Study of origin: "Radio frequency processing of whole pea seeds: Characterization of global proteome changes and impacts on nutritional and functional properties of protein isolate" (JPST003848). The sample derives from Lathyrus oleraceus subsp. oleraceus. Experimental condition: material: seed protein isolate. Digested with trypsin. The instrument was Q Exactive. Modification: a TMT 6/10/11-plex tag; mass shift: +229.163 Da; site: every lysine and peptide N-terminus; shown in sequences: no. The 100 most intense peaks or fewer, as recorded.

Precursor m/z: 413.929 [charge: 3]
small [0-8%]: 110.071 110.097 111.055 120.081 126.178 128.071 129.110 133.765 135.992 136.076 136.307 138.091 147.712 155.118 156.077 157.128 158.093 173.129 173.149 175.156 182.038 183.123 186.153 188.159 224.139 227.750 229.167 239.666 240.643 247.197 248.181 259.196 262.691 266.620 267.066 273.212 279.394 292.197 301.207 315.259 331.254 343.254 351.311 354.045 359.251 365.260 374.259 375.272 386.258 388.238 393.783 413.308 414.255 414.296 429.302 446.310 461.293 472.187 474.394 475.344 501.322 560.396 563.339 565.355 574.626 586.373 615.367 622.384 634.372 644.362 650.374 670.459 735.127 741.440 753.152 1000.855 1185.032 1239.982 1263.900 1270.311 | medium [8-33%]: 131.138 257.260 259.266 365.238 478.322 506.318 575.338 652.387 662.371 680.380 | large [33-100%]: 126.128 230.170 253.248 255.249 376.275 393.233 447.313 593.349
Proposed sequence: YLSSIAK (0.99)
Molecular formula: C52[13C]8H100N10[15N]2O15; Calculated mass: 1238.7640 Da; Measured neutral mass: 1238.765 Da; Order not shown by the fragments: none
What each peak is: 126.128 reporter, 131.138 reporter, 136.076 immonium Y, 230.170 cleaved tag, 359.251 y1-NH3+, 365.238 a1+, 376.275 y1+, 393.233 b1+, 429.302 y2-H2O+, 447.313 y2+, 478.322 a2+, 506.318 b2+, 560.396 y3+, 565.355 a3+, 575.338 b3-H2O+, 593.349 b3+, 652.387 a4+, 662.371 b4-H2O+, 680.380 b4+